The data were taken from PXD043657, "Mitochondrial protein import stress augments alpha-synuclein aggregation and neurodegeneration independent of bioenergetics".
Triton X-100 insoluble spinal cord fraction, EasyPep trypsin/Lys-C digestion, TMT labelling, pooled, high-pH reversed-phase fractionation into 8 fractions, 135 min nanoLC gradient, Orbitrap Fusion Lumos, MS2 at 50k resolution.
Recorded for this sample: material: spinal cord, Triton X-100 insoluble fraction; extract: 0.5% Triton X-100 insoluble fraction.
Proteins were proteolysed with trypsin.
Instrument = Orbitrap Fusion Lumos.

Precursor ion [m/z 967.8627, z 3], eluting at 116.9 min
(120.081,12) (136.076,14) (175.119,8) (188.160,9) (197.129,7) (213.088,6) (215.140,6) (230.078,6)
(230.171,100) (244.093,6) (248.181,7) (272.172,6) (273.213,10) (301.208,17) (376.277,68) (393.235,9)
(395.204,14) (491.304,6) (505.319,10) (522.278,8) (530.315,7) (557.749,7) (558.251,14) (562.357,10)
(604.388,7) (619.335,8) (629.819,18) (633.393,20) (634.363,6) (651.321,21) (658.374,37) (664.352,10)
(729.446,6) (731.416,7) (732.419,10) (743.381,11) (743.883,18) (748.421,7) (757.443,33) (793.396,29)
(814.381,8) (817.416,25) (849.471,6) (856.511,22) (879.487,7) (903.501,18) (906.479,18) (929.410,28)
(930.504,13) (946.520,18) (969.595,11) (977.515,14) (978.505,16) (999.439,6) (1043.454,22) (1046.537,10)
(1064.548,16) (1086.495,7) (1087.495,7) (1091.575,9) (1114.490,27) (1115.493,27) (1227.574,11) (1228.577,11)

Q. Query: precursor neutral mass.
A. It is 2900.566 Da, since (m/z − 1.00728) × 3 gives that value.

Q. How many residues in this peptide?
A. 22 residues long.

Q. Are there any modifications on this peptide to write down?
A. Yes - a TMT 6/10/11-plex tag on the N-terminus and a TMT 6/10/11-plex tag on K22.

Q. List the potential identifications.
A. [+229.1629]-AYAEELASHGLNVILISQEEEK[+229.1629]
Match probability: 99%

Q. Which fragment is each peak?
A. 376.277 y1; 505.319 y2; 634.363 y3; 978.505 y6; 1091.575 y7; 301.208 b1; 664.352 b4; 793.396 b5; 906.479 b6; 977.515 b7; 1064.548 b8; 629.819 b10 2+; 743.381 b12 2+; 1046.537 b8-H2O; 273.213 a1; 395.204 internal SHGL; 136.076 imm Y; 230.171 cleaved tag; 743.883 b12 2+ iso1
Apparently also in the isolation window: [+229.1629]-YEEYDNAIITMMNHPTDAWK[+229.1629] (3+), giving 522.278 b2; 562.357 y2; 633.393 y3; 651.321 b3; 748.421 y4; 814.381 b4; 849.471 y5; 929.410 b5; 946.520 y6; 1043.454 b6; 1114.490 b7; 1227.574 b8